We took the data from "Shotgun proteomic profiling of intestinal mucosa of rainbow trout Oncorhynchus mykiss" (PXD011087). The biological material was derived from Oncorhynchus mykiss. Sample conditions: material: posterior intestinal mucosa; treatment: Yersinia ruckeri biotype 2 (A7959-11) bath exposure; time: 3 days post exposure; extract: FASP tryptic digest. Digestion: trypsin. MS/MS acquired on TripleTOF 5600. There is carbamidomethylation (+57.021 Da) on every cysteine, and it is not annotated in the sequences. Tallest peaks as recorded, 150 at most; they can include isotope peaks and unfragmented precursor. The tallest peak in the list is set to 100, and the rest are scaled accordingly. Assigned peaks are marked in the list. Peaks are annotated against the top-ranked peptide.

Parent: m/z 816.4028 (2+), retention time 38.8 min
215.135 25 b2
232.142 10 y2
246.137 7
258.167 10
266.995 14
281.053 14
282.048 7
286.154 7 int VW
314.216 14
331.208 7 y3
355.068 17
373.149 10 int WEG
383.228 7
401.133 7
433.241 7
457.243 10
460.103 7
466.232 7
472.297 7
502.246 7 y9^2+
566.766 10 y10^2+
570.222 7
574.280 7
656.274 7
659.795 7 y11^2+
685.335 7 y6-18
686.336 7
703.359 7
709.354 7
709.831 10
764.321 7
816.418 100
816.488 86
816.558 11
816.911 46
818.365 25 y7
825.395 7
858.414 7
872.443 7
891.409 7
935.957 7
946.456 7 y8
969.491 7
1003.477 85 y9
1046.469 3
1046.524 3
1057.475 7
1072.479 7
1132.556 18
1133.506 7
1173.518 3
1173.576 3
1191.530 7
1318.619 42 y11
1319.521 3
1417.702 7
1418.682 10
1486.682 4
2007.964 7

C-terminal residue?
R, that is, arginine.

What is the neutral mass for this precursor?
In daltons, 1630.791, from (m/z − 1.00728) × 2.

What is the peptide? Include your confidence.
TIVWEGKDENEVGR
Reliability: high, 99%

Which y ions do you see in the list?
y2, y3, y7, y8, y9, y10 and y11.

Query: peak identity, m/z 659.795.
For m/z 659.795, the assignment is y11^2+: the last 11 residues (WEGKDENEVGR), charge 2+.

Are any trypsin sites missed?
1, located after K7.

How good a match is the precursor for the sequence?
The error is -2.5 ppm, given a calculated m/z of 816.4048.